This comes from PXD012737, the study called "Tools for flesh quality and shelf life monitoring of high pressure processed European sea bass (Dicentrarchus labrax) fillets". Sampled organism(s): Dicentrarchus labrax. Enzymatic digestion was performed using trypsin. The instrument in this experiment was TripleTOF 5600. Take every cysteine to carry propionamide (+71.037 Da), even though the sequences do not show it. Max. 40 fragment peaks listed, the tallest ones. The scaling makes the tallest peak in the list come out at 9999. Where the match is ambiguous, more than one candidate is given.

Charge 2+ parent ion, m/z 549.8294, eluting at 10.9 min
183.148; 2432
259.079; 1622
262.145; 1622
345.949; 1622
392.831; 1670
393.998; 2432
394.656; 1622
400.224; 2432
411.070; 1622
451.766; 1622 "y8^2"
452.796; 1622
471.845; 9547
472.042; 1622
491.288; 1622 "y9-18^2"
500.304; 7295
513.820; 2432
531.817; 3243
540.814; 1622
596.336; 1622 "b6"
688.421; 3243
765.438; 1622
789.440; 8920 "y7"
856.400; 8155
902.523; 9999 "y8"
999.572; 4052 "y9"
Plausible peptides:
- VPLTNAIKDK, very high, 99%
Elemental formula: C49H87N13O15; Calculated mass: 1097.6445 Da; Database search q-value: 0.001; Neutral mass: 1097.644 Da; Residues the ladder does not order: T4-A6, I7-K10